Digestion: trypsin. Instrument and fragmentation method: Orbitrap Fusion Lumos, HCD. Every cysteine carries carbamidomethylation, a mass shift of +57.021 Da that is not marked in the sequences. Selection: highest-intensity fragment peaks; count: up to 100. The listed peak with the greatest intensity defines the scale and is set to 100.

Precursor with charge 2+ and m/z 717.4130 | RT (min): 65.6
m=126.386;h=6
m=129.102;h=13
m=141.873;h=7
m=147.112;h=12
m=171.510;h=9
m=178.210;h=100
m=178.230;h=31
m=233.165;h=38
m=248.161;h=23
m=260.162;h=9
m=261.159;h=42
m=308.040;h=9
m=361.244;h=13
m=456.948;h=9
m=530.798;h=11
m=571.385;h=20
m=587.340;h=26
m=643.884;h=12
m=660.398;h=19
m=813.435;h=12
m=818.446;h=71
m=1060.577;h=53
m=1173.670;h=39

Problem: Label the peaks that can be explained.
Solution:
mz,ion
147.112,y1
248.161,y2
361.244,y3
571.385,y5
818.446,y7
1060.577,y8
530.798,y8^2
1173.670,y9
587.340,y9^2
643.884,y10^2
261.159,b2
129.102,y1-18
233.165,a2

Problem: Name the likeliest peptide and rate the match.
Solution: FLLK[+114.0429]SCPLLTK (99%)

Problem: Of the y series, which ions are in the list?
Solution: y1, y2, y3, y5, y7, y8, y9 and y10.

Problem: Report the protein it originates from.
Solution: Monoacylglycerol lipase ABHD2 (ABHD2, P08910), residues 54 to 64.

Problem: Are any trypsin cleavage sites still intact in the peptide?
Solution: There are none.

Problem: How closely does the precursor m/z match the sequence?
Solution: Theory gives m/z 717.4129; the error is then +0.2 ppm.